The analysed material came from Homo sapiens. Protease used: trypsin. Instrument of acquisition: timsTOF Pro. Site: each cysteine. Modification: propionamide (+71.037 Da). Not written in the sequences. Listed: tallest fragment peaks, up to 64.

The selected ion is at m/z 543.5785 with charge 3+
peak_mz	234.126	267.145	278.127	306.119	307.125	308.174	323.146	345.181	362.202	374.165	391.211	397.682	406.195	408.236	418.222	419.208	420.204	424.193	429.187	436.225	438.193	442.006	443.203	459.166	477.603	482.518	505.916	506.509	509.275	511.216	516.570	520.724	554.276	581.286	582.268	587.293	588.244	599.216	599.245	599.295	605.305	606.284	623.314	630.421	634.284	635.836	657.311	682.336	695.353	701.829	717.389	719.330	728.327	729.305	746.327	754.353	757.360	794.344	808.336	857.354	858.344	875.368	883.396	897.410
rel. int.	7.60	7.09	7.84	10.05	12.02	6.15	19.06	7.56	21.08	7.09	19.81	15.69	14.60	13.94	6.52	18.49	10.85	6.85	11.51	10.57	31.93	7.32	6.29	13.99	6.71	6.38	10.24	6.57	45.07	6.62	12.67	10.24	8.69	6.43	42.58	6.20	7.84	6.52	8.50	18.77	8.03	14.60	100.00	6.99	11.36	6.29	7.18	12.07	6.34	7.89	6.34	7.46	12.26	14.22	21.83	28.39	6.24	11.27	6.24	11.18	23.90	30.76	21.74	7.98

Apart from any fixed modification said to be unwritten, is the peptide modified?
Yes, it has oxidation on M6.

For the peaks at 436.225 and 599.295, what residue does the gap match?
The difference is 163.070, which corresponds to tyrosine (Y), residue mass 163.063.

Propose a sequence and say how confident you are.
QGHIYM(ox)EMNFTNK
Confidence: 99%

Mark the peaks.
[(306.119, "b3-NH3"), (323.146, "b3"), (362.202, "y3"), (408.236, "a4"), (418.222, "b4-H2O"), (429.187, "b7-H2O(2+)"), (436.225, "b4"), (438.193, "b7(2+)"), (509.275, "y4"), (581.286, "b5-H2O"), (582.268, "b5-NH3"), (588.244, "y9-H2O(2+)"), (599.295, "b5"), (605.305, "y5-H2O"), (606.284, "y5-NH3"), (623.314, "y5"), (729.305, "b6-NH3"), (746.327, "b6"), (754.353, "y6"), (857.354, "b7-H2O"), (858.344, "b7-NH3"), (875.368, "b7"), (883.396, "y7")]

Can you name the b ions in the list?
b3, b4, b5, b6 and b7.

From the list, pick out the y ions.
y3, y4, y5, y6 and y7.